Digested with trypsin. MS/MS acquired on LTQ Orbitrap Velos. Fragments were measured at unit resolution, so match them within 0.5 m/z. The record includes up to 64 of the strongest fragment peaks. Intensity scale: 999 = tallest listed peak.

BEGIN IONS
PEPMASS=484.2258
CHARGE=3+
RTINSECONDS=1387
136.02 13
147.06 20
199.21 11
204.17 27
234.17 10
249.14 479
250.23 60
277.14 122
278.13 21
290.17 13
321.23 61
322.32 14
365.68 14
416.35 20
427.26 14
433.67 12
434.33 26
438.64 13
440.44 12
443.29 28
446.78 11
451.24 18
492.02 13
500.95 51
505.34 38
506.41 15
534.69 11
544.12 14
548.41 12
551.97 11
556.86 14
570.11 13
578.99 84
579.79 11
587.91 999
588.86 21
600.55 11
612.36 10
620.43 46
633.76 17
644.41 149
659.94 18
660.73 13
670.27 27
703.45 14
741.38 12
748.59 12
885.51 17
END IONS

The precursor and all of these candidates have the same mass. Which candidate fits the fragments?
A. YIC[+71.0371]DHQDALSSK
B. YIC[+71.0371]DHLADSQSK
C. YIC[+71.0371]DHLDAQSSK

A fits best. Match counts for b and y ions: 16 for A, 11 for B and 12 for C.

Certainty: 90%
Labelled peaks: y1+ at 147.06; a2+ at 249.14; b2+ at 277.14; y3+ at 321.23; y4+ at 434.33; y8++ at 443.29; y5+ at 505.34; y5+ 13C at 506.41; y10-H2O++ at 578.99; y10++ at 587.91; y6+ at 620.43